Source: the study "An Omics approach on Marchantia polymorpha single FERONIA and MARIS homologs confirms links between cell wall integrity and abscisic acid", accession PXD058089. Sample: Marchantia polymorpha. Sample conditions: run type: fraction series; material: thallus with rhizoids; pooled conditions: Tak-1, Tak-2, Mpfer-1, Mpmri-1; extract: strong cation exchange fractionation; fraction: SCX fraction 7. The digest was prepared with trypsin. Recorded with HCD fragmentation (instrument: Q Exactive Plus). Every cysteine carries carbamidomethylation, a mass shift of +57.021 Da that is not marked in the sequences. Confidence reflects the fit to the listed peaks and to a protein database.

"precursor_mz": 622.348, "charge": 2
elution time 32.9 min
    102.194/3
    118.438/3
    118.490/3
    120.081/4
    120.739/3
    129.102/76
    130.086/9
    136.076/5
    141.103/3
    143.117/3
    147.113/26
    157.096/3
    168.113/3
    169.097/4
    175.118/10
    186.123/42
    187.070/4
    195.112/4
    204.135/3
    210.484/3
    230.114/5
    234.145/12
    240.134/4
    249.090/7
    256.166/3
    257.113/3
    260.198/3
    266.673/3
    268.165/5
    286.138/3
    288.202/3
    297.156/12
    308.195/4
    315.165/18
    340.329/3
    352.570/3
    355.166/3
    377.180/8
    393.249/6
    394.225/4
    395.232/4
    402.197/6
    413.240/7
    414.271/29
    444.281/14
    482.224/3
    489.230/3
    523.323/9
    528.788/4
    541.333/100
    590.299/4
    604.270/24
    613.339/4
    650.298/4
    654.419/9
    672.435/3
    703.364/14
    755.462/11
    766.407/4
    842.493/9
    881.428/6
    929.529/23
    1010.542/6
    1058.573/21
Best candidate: GKESSTLPPLSK [very strong, 99%]
Modified residues: none; Theoretical neutral mass: 1242.6820 Da; Intensity explained: 69%; Protein: GYF domain-containing protein (AXG93_1962s1710, A0A176WEG7); Residues: 1277-1288; Neutral mass: 1242.681 Da; Residues whose order the peaks leave open: G1-K2, P9-L10
Ion assignments: y1 at 147.113, y2 at 234.145, y4 at 444.281, y5 at 541.333, y6 at 654.419, y7 at 755.462, y8 at 842.493, y9 at 929.529, y10 at 1058.573, b2 at 186.123, b3 at 315.165, b4 at 402.197, b5 at 489.230, b7 at 703.364, b10 at 1010.542, y1-18 at 129.102, y1-17 at 130.086, y5-18 at 523.323, y8-17^2 at 413.240, b2-18 at 168.113, b2-17 at 169.097, b3-18 at 297.156, precursor-18^2 at 613.339, int PP at 195.112, int LPP at 308.195